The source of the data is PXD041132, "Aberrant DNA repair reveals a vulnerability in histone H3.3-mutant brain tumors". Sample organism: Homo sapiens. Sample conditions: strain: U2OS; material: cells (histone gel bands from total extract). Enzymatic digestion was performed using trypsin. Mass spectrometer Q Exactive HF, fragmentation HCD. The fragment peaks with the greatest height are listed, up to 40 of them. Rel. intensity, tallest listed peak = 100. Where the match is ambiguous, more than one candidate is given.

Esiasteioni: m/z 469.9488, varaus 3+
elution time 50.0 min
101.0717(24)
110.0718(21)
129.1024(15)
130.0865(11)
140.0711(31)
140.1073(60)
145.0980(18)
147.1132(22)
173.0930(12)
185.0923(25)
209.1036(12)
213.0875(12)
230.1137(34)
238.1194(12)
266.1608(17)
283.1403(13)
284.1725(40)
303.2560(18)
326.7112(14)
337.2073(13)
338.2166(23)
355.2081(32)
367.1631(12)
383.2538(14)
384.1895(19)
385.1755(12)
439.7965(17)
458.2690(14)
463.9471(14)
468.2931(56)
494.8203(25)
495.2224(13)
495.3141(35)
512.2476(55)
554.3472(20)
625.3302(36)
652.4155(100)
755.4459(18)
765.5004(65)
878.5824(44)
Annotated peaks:
y1 +K 147.1132
y2 +H 284.1725
y3 +A 355.2081
y4 +L 468.2931
y5 +K(+56.03) 652.4155
y5++ 326.7112
y6 +L 765.5004
y6++ 383.2538
y7 +L 878.5824
y7++ 439.7965
y9++ +TQ 554.3472
b2 +QT 230.1137
y1-H2O 129.1024
y1-NH3 130.0865
y2-H2O 266.1608
y8-NH3++ 495.3141
b2-NH3 213.0875
b3-H2O 283.1403
b4-H2O 384.1895
b4-NH3 385.1755
b5-H2O 512.2476
b6-H2O 625.3302
a1 101.0717
prec-H2O+++ 463.9471
int. TA-CO 145.0980
int. TA 173.0930
int. AH 209.1036
imm. H 110.0718
First choice: QTATQLLK(+56.03)LAHK
Probability: 0.90
Modifications: propionylation on K8
Chemical formula: C63H110N18O18
Calculated monoisotopic mass: 1406.8245 Da
Mass error: +0.0 ppm
Backbone bonds with an ion: 9 of 11
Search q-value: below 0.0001
From protein: Large ribosomal subunit protein eL8 (RPL7A, P62424)
Residues: 90-101
Organism: Homo sapiens
Measured neutral mass: 1406.825 Da
Order not fixed by the main ion series: Q1-T2, T4-Q5